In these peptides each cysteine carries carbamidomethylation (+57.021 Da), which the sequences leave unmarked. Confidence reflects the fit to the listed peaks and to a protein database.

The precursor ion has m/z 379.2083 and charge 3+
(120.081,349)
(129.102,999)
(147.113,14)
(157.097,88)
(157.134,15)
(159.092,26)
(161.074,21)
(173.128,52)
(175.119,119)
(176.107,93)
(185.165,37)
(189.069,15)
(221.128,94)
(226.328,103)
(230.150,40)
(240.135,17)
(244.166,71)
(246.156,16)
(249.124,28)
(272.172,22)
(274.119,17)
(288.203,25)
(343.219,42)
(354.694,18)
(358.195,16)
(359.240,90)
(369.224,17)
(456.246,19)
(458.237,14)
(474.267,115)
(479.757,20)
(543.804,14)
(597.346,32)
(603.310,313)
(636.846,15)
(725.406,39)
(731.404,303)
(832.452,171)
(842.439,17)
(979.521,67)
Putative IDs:
- GVFTKEDALR (prob. 99%)
Formula: C50H82N14O16
Monoisotopic mass: 1134.6033 Da
Precursor error: -0.2 ppm
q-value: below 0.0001
Observed mass: 1134.603 Da
Fragment ions: y1 (175.119) | y2 (288.203) | y3 (359.240) | y4 (474.267) | y5 (603.310) | y6 (731.404) | y7 (832.452) | y8 (979.521) | b2 (157.097) | a2 (129.102) | internal FT-CO (221.128) | internal TK (230.150) | internal FT (249.124) | F immonium (120.081)

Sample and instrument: The origin of the sample is Rattus norvegicus. Recorded for this sample: strain: Brown Norway; material: visual cortex; treatment: orchiectomy. The digesting enzyme was trypsin. Instrument = Orbitrap Exploris 480.